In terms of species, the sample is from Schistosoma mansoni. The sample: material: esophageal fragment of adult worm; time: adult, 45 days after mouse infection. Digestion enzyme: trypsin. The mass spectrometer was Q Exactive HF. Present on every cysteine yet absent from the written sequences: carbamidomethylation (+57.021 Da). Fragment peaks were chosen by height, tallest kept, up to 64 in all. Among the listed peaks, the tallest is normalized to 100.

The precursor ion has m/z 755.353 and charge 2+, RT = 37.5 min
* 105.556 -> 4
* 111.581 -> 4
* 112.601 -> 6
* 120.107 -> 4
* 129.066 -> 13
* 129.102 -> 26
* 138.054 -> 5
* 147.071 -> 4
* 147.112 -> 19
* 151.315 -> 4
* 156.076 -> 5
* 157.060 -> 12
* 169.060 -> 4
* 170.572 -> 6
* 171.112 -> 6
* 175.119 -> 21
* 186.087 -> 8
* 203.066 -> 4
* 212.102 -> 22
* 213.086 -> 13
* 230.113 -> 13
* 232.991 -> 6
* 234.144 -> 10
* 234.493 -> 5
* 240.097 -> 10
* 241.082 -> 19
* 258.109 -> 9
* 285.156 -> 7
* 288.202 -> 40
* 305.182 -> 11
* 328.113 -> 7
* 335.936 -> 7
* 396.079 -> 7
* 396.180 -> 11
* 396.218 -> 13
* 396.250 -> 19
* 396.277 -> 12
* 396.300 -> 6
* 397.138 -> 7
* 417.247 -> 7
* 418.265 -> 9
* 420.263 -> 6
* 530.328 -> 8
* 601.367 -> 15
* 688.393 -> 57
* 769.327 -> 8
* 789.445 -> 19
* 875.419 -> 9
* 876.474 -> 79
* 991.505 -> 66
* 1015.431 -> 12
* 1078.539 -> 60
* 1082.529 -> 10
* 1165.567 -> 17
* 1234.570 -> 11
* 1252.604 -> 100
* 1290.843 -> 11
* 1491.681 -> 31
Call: QESSSDSTSALELR [near certain, 99%]
PTMs: none
Elemental formula: C59H100N18O28
Theoretical neutral mass: 1508.6954 Da
Matched intensity: 59%
Bonds covered: 12 of 13
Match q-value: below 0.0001
Fragment ions:
* 105.556 -> 4 (?)
* 111.581 -> 4 (?)
* 112.601 -> 6 (?)
* 120.107 -> 4 (?)
* 129.066 -> 13 (?)
* 129.102 -> 26 (?)
* 138.054 -> 5 (?)
* 147.071 -> 4 (?)
* 147.112 -> 19 (?)
* 151.315 -> 4 (?)
* 156.076 -> 5 (?)
* 157.060 -> 12 (?)
* 169.060 -> 4 (?)
* 170.572 -> 6 (?)
* 171.112 -> 6 (?)
* 175.119 -> 21 (y1)
* 186.087 -> 8 (?)
* 203.066 -> 4 (internal-SD)
* 212.102 -> 22 (?)
* 213.086 -> 13 (?)
* 230.113 -> 13 (a2)
* 232.991 -> 6 (?)
* 234.144 -> 10 (?)
* 234.493 -> 5 (?)
* 240.097 -> 10 (b2-H2O)
* 241.082 -> 19 (b2-NH3)
* 258.109 -> 9 (b2)
* 285.156 -> 7 (?)
* 288.202 -> 40 (y2)
* 305.182 -> 11 (?)
* 328.113 -> 7 (b3-NH3)
* 335.936 -> 7 (?)
* 396.079 -> 7 (?)
* 396.180 -> 11 (?)
* 396.218 -> 13 (?)
* 396.250 -> 19 (?)
* 396.277 -> 12 (?)
* 396.300 -> 6 (?)
* 397.138 -> 7 (?)
* 417.247 -> 7 (y3)
* 418.265 -> 9 (?)
* 420.263 -> 6 (?)
* 530.328 -> 8 (y4)
* 601.367 -> 15 (y5)
* 688.393 -> 57 (y6)
* 769.327 -> 8 (?)
* 789.445 -> 19 (y7)
* 875.419 -> 9 (?)
* 876.474 -> 79 (y8)
* 991.505 -> 66 (y9)
* 1015.431 -> 12 (?)
* 1078.539 -> 60 (y10)
* 1082.529 -> 10 (?)
* 1165.567 -> 17 (y11)
* 1234.570 -> 11 (y12-H2O)
* 1252.604 -> 100 (y12)
* 1290.843 -> 11 (?)
* 1491.681 -> 31 (?)